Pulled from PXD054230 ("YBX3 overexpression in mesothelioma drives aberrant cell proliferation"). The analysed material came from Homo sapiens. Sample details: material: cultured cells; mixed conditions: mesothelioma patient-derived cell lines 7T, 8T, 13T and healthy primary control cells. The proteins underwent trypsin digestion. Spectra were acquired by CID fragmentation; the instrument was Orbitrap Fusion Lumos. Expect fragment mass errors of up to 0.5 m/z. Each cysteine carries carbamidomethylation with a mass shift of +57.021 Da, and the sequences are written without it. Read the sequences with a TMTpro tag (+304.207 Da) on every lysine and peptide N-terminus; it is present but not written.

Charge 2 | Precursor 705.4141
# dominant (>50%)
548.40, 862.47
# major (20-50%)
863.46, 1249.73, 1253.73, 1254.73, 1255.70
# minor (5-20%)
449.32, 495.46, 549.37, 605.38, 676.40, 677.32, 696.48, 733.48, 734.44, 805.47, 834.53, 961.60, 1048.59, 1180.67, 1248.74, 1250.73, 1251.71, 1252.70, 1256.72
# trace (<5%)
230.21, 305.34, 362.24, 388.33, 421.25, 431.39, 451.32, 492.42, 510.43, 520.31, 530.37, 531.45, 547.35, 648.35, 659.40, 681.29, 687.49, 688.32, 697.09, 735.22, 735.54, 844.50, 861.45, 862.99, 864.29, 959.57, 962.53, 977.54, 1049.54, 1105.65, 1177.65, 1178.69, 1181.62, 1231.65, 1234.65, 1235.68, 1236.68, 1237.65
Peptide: ENVSQPK (30%); else NQSVEPK (25%)
More than one sequence is compatible with the scan.
Assignments (top candidate): y(5) or b(5) (862.47), y(2) (548.40), y(3) (676.40), b(4) (734.44), precursor-H2O++ (696.48), y(2) isotope (549.37), y(3) isotope (677.32), a(5) (834.53), a(2) (520.31), y(1) (451.32), y(3)-NH3 (659.40)